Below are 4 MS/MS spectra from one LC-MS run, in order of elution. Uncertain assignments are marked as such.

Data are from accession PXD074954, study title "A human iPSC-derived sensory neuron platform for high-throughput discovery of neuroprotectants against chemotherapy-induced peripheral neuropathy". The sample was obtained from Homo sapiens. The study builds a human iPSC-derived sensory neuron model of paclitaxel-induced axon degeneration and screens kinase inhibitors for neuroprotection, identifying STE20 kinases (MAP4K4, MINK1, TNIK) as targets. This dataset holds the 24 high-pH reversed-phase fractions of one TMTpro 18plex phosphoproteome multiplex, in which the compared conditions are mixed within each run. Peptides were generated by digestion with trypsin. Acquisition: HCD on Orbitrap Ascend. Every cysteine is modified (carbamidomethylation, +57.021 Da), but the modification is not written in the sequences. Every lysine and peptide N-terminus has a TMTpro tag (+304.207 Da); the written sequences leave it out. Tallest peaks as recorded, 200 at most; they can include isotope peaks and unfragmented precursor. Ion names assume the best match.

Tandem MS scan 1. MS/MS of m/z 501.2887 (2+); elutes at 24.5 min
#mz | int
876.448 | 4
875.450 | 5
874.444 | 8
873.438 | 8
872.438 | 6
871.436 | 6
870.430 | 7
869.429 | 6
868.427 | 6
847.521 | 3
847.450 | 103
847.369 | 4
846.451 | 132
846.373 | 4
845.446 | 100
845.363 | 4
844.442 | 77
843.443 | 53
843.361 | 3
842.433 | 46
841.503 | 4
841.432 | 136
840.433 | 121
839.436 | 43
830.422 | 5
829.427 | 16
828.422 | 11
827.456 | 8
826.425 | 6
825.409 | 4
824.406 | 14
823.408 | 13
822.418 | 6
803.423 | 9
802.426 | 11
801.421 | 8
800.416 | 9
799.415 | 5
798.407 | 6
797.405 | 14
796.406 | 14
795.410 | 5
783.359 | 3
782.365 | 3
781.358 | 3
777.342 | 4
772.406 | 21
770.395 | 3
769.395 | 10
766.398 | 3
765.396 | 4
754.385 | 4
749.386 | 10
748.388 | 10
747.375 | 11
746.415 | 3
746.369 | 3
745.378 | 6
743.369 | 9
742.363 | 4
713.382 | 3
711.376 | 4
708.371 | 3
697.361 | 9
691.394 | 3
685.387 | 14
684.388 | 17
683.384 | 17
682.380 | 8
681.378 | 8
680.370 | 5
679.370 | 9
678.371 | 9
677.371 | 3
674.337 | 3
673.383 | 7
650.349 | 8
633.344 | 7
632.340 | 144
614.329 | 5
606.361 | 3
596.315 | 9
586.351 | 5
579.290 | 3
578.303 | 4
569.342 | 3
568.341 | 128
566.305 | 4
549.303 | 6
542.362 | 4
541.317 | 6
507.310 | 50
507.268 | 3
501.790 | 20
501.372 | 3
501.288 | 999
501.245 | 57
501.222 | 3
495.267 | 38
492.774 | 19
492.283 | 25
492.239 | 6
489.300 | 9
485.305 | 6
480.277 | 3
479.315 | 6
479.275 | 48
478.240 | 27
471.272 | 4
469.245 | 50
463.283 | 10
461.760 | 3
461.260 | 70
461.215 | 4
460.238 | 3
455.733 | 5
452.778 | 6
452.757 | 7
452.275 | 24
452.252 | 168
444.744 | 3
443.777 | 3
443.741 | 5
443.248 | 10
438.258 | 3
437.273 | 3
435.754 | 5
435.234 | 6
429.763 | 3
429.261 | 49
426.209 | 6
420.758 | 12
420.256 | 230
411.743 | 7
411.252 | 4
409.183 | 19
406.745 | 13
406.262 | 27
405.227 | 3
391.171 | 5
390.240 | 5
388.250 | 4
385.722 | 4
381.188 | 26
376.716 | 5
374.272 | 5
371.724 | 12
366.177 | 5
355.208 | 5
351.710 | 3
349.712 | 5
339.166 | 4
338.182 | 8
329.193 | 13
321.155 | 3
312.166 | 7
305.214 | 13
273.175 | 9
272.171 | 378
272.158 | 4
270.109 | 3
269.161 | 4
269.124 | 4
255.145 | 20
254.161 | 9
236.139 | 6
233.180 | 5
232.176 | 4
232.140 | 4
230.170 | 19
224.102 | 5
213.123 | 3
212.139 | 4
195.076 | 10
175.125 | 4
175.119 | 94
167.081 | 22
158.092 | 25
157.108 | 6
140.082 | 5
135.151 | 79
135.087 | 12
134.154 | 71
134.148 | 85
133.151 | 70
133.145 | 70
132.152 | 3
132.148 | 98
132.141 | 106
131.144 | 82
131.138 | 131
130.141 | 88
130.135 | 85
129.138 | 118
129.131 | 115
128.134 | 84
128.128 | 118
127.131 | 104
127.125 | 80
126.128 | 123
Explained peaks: 126.128 = tag reporter | 127.125 = tag reporter | 127.131 = tag reporter | 128.128 = tag reporter | 128.134 = tag reporter | 129.131 = tag reporter | 129.138 = tag reporter | 130.135 = tag reporter | 130.141 = tag reporter | 131.138 = tag reporter | 131.144 = tag reporter | 132.141 = tag reporter | 132.148 = tag reporter | 132.152 = tag reporter | 133.145 = tag reporter | 133.151 = tag reporter | 134.148 = tag reporter | 134.154 = tag reporter | 135.151 = tag reporter | 157.108 = y1-H2O | 158.092 = y1-NH3 | 175.119 = y1 | 232.140 = y2 | 305.214 = tag ion | 312.166 = y3-NH3 | 329.193 = y3 | 381.188 = y4-NH3 | 406.262 = b1 | 478.240 = y5-NH3 | 479.315 = a2 | 489.300 = b2-H2O | 492.283 = parent-H2O(2+) | 492.774 = parent-NH3(2+) | 495.267 = y5 | 501.288 = parent(2+) | 501.790 = parent(2+) iso1 | 507.310 = b2 | 578.303 = y6-H2O | 579.290 = y6-NH3 | 586.351 = b3-H2O | 596.315 = y6 | 673.383 = b4 | 827.456 = b6
Candidate: TTPS[-18.0106]PGR - 0.30

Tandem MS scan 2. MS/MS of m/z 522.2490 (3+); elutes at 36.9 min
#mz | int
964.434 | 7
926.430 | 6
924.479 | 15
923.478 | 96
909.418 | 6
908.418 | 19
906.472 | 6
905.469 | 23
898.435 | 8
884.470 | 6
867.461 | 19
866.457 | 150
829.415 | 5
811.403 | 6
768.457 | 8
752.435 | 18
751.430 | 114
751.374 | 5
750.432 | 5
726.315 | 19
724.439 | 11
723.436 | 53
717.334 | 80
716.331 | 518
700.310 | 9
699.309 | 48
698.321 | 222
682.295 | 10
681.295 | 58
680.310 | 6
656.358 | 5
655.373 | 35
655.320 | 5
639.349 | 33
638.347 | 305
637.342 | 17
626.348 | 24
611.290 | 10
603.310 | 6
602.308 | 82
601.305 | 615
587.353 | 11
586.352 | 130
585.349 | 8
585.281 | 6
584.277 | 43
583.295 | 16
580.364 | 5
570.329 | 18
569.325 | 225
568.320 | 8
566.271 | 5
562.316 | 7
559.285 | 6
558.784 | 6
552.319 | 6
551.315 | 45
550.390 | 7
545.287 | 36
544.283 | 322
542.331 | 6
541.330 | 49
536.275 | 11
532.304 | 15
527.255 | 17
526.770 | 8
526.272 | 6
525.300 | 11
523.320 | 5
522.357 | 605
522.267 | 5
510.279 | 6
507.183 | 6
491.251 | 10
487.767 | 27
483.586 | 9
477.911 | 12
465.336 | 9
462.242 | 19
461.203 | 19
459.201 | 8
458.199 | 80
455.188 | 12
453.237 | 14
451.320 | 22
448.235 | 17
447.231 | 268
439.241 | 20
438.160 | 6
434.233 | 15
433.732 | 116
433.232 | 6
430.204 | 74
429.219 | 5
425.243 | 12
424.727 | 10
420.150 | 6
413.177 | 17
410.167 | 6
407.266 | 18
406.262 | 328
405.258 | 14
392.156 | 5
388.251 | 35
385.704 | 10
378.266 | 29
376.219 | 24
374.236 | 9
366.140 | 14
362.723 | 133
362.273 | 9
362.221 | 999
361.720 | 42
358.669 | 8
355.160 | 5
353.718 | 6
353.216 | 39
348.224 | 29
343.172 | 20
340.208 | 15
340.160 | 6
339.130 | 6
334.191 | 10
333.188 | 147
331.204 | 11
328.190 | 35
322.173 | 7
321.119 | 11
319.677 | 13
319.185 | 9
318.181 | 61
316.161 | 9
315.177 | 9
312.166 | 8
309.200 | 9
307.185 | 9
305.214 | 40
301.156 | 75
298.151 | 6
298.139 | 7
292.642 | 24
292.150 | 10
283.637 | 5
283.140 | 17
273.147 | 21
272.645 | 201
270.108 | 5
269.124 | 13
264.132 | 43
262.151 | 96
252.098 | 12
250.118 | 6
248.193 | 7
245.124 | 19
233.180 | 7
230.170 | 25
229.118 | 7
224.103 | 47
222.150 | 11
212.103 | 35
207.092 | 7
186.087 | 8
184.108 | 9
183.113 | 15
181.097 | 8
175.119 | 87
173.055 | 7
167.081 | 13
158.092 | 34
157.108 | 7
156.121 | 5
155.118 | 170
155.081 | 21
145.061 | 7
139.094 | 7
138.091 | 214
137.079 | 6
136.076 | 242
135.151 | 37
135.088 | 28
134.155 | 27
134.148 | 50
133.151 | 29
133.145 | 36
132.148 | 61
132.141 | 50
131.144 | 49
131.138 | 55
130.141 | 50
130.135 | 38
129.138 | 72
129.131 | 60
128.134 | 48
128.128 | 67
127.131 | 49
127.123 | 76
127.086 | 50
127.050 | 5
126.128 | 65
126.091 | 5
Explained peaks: 126.128 = tag reporter | 127.086 = int(GP-CO) | 127.123 = tag reporter | 127.131 = tag reporter | 128.128 = tag reporter | 128.134 = tag reporter | 129.131 = tag reporter | 129.138 = tag reporter | 130.135 = tag reporter | 130.141 = tag reporter | 131.138 = tag reporter | 131.144 = tag reporter | 132.141 = tag reporter | 132.148 = tag reporter | 133.145 = tag reporter | 133.151 = tag reporter | 134.148 = tag reporter | 134.155 = tag reporter | 135.151 = tag reporter | 136.076 = Imm-Y | 137.079 = Imm-Y iso1 | 145.061 = int(DG-CO) | 155.081 = int(GP) | 157.108 = y1-H2O | 158.092 = y1-NH3 | 173.055 = int(DG) | 175.119 = y1 | 184.108 = int(PN-CO) | 186.087 = int(NA) | 212.103 = int(PN) | 229.118 = int(ID) | 245.124 = y2-NH3 | 262.151 = y2 | 264.132 = y5-NH3(2+) | 269.124 = int(GPN) | 270.108 = int(DGP) | 272.645 = y5(2+) | 273.147 = y5(2+) iso1 | 283.140 = int(PNA) | 292.150 = y6-H2O(2+) | 292.642 = y6-NH3(2+) | 301.156 = y6(2+) | 305.214 = tag ion | 315.177 = y3-H2O | 316.161 = y3-NH3 | 333.188 = y3 | 334.191 = y3 iso1 | 340.160 = int(GPNA) | 358.669 = y7(2+) | 378.266 = a1 | 406.262 = b1 | 407.266 = b1 iso1 | 429.219 = y4-H2O | 430.204 = y4-NH3 | 447.231 = y4 | 448.235 = y4 iso1 | 526.272 = y5-H2O | 527.255 = y5-NH3 | 541.330 = a2 | 542.331 = a2 iso1 | 544.283 = y5 | 545.287 = y5 iso1 | 551.315 = b2-H2O | 552.319 = b2-H2O iso1 | 569.325 = b2 | 570.329 = b2 iso1 | 583.295 = y6-H2O | 584.277 = y6-NH3 | 585.281 = y6-NH3 iso1 | 601.305 = y6 | 602.308 = y6 iso1 | 603.310 = y6 iso2 | 638.347 = b3-H3PO4 | 639.349 = b3-H3PO4 iso1 | 698.321 = y7-H2O | 699.309 = y7-NH3 | 700.310 = y7-NH3 iso1 | 716.331 = y7 | 717.334 = y7 iso1 | 751.430 = b4-H3PO4 | 752.435 = b4-H3PO4 iso1 | 811.403 = y8-H2O | 829.415 = y8 | 866.457 = b5-H3PO4 | 867.461 = b5-H3PO4 iso1 | 898.435 = y9-H3PO4 | 923.478 = b6-H3PO4 | 924.479 = b6-H3PO4 iso1 | 964.434 = b5
Candidate: TYS[+79.9663]IDGPNASR - 0.99

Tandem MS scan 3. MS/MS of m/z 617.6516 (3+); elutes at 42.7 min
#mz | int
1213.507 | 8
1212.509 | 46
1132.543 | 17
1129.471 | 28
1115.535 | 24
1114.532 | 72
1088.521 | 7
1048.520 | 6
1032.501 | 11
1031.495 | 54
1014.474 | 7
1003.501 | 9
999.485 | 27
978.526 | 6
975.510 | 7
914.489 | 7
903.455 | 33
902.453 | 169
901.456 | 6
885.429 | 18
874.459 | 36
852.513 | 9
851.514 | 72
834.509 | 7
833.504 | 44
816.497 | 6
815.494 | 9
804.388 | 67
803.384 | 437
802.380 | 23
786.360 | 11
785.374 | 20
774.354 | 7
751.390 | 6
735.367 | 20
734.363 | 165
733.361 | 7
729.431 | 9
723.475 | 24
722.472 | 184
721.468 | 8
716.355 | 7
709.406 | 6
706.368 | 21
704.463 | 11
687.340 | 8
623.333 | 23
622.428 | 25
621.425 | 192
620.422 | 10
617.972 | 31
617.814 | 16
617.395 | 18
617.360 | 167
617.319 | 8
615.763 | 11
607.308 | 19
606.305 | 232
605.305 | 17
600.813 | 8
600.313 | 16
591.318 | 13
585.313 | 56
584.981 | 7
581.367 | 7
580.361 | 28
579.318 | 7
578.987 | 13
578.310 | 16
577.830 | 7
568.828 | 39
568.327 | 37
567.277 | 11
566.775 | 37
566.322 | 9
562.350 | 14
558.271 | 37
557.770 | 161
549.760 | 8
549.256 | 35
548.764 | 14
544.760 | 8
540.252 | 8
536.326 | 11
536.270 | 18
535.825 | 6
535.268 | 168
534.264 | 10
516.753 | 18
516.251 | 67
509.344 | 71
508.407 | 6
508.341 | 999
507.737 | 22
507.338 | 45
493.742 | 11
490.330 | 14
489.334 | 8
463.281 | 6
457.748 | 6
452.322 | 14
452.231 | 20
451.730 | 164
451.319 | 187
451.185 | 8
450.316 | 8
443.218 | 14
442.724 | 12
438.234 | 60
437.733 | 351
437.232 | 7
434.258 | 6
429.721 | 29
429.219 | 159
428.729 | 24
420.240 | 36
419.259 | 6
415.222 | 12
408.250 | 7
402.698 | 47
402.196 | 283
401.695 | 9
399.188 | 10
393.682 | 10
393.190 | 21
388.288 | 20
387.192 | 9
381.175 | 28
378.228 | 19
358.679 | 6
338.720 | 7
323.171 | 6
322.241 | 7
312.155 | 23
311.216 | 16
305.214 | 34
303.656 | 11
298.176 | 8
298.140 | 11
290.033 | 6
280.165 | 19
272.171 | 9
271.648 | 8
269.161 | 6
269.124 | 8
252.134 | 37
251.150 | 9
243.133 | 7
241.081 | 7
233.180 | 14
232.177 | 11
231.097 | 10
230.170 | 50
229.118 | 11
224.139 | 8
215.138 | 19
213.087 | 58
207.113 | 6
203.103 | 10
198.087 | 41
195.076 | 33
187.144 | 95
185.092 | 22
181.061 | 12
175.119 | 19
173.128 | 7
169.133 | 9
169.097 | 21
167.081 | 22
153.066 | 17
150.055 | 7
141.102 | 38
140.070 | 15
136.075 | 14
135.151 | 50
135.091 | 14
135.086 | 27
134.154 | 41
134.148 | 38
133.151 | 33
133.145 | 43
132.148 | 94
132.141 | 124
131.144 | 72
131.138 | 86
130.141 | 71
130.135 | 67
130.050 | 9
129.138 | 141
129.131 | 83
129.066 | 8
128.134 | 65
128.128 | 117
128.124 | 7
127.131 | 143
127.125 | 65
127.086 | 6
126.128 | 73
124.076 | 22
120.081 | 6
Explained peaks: 126.128 = tag reporter | 127.125 = tag reporter | 127.131 = tag reporter | 128.124 = tag reporter | 128.128 = tag reporter | 128.134 = tag reporter | 129.131 = tag reporter | 129.138 = tag reporter | 130.135 = tag reporter | 130.141 = tag reporter | 131.138 = tag reporter | 131.144 = tag reporter | 132.141 = tag reporter | 132.148 = tag reporter | 133.145 = tag reporter | 133.151 = tag reporter | 134.148 = tag reporter | 134.154 = tag reporter | 135.151 = tag reporter | 187.144 = int(TL-CO) | 203.103 = int(ET-CO) | 213.087 = int(ET-H2O) | 215.138 = int(TL) | 229.118 = int(VE) | 231.097 = int(ET) | 305.214 = tag ion | 311.216 = y3(2+) | 420.240 = b1 | 451.319 = y1 | 452.322 = y1 iso1 | 490.330 = y2-H2O | 508.341 = y2 | 509.344 = y2 iso1 | 535.268 = b2 | 536.270 = b2 iso1 | 578.310 = a3 | 579.318 = a3 iso1 | 606.305 = b3 | 607.308 = b3 iso1 | 621.425 = y3 | 622.428 = y3 iso1 | 704.463 = y4-H2O | 706.368 = a4 | 716.355 = y10(2+) | 722.472 = y4 | 723.475 = y4 iso1 | 734.363 = b4 | 735.367 = b4 iso1 | 803.384 = b5-H3PO4 | 804.388 = b5-H3PO4 iso1 | 833.504 = y5-H2O | 834.509 = y5-H2O iso1 | 851.514 = y5 | 852.513 = y5 iso1 | 902.453 = b6-H3PO4 | 903.455 = b6-H3PO4 iso1 | 1031.495 = b7-H3PO4 | 1032.501 = b7-H3PO4 iso1 | 1129.471 = b7 | 1132.543 = b8-H3PO4 | 1212.509 = b8-H2O | 1213.507 = b8-H2O iso1
Candidate: DDAQS[+79.9663]VETLGK - 0.99

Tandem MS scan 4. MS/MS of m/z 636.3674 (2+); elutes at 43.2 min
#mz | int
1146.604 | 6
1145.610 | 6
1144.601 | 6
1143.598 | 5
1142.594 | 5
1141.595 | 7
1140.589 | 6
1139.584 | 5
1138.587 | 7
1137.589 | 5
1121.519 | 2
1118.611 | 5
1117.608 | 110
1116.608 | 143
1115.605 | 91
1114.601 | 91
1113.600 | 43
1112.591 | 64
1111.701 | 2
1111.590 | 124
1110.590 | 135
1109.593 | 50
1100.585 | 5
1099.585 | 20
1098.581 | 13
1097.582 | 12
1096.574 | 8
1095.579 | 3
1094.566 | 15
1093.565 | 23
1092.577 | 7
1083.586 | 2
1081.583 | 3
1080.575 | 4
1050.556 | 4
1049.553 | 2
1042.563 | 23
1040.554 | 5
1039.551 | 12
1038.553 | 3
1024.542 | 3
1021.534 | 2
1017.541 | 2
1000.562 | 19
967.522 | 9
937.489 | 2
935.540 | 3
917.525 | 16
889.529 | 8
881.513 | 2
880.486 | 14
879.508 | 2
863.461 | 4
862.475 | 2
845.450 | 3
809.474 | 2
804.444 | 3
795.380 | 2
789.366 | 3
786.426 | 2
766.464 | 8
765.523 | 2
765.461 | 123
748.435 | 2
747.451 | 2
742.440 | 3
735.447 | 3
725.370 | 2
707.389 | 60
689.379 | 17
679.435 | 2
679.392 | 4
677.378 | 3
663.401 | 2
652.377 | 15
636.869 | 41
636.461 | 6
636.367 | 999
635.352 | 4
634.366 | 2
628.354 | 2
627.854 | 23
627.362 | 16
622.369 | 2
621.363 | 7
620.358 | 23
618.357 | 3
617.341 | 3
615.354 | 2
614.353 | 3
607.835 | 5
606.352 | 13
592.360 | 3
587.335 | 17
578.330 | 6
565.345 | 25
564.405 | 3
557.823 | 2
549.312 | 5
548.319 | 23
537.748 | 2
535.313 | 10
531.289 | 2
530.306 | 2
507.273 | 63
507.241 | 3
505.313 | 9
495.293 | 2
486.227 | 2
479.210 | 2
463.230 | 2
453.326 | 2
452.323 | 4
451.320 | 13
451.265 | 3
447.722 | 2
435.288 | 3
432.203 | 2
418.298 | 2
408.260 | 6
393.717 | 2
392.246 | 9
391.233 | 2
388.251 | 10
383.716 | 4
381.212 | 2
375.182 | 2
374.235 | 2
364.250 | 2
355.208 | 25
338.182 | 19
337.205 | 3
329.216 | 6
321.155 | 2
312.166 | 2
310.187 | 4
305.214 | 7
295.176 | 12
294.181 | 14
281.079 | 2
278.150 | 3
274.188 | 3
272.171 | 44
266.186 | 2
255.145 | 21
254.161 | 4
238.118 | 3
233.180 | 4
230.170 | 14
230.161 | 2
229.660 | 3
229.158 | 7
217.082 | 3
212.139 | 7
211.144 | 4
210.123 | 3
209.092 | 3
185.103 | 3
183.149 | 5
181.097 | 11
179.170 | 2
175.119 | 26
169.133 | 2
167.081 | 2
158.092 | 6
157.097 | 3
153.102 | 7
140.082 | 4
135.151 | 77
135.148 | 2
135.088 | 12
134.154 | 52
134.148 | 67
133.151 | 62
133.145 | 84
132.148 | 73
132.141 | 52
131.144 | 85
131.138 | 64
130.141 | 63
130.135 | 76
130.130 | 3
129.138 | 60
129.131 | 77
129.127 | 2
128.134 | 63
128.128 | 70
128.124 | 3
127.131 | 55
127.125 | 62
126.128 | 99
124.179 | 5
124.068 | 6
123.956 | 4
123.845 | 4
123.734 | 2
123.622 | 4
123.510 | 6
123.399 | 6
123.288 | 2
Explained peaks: 126.128 = tag reporter | 127.125 = tag reporter | 127.131 = tag reporter | 128.124 = tag reporter | 128.128 = tag reporter | 128.134 = tag reporter | 129.127 = tag reporter | 129.131 = tag reporter | 129.138 = tag reporter | 130.130 = tag reporter | 130.135 = tag reporter | 130.141 = tag reporter | 131.138 = tag reporter | 131.144 = tag reporter | 132.141 = tag reporter | 132.148 = tag reporter | 133.145 = tag reporter | 133.151 = tag reporter | 134.148 = tag reporter | 134.154 = tag reporter | 135.148 = tag reporter | 135.151 = tag reporter | 158.092 = y1-NH3 | 175.119 = y1 | 254.161 = y2-H2O | 255.145 = y2-NH3 | 272.171 = y2 | 294.181 = int(PLT[-18.0106]) | 305.214 = tag ion | 338.182 = y3-NH3 | 355.208 = y3 | 364.250 = a1 | 381.212 = int(SPLT[-18.0106]) | 391.233 = int(PLT[-18.0106]P) | 392.246 = b1 | 451.265 = y4-NH3 | 507.273 = b2 | 548.319 = y5-NH3 | 565.345 = y5 | 592.360 = a3 | 620.358 = b3 | 621.363 = b3 iso1 | 622.369 = b3 iso2 | 627.362 = parent-H2O(2+) | 627.854 = parent-NH3(2+) | 628.354 = parent-NH3(2+) iso1 | 634.366 = y6-H2O | 636.367 = parent(2+) | 636.869 = parent(2+) iso1 | 652.377 = y6 | 679.392 = a4 | 689.379 = b4-H2O | 707.389 = b4 | 747.451 = y7-H2O | 748.435 = y7-NH3 | 765.461 = y7 | 766.464 = y7 iso1 | 786.426 = b5-H2O | 804.444 = b5 | 862.475 = y8-H2O | 863.461 = y8-NH3 | 880.486 = y8 | 889.529 = a6 | 917.525 = b6 | 1000.562 = b7
Candidate: SDISPLT[-18.0106]PR - 0.90